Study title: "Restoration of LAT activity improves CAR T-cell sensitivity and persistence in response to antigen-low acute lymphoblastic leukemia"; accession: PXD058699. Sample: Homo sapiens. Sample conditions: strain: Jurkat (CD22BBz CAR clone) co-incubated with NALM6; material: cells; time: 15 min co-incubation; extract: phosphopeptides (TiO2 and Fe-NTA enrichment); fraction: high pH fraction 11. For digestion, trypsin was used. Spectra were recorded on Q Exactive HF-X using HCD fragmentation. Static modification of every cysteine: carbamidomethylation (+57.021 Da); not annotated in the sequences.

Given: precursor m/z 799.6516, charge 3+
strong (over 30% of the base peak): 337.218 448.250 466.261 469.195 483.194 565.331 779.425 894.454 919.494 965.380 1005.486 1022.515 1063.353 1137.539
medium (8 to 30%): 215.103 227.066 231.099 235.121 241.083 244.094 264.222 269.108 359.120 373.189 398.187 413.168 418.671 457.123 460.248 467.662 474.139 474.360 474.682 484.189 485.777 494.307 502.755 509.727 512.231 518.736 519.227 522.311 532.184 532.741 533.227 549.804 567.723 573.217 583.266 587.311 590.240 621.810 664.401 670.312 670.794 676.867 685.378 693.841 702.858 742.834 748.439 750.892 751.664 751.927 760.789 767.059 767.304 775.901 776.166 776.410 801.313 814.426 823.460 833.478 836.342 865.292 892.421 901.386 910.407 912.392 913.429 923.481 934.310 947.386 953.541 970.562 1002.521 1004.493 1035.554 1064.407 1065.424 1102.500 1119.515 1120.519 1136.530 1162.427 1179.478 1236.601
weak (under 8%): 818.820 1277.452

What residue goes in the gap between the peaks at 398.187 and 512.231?
The gap comes to 114.044. The residue that fits is asparagine (N), residue mass 114.043.

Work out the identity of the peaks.
| m/z | ion |
|---|---|
| 337.22 | y2 +WK[Label:2H(4)] |
| 466.26 | y3 +E |
| 565.33 | y4 +V |
| 664.40 | y5 +V |
| 779.43 | y6 +D |
| 894.45 | y7 +D |
| 1022.52 | y8 +Q |
| 1137.54 | y9 +D |
| 1236.60 | y10 +V |
| 398.19 | b3 +LM[Oxidation]H |
| 512.23 | b4 +N |
| 583.27 | b5 +A |
| 865.29 | b7 +S[Phospho]D |
| 448.25 | y3-18 |
| 1004.49 | y8-18 |
| 1005.49 | y8-17 |
| 502.76 | y8-18^2 |
| 1119.52 | y9-18 |
| 1120.52 | y9-17 |
| 934.31 | b8-98 |
| 467.66 | b8-98^2 |
| 1063.35 | b9-98 |
| 532.18 | b9-98^2 |
| 1162.43 | b10-98 |
| 1277.45 | b11-98 |
| 359.12 | internal-DQD |

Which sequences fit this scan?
{"LM[Oxidation]HNAS[Phospho]DS[Phospho]EVDQDDVVEWK[Label:2H(4)]": 0.99}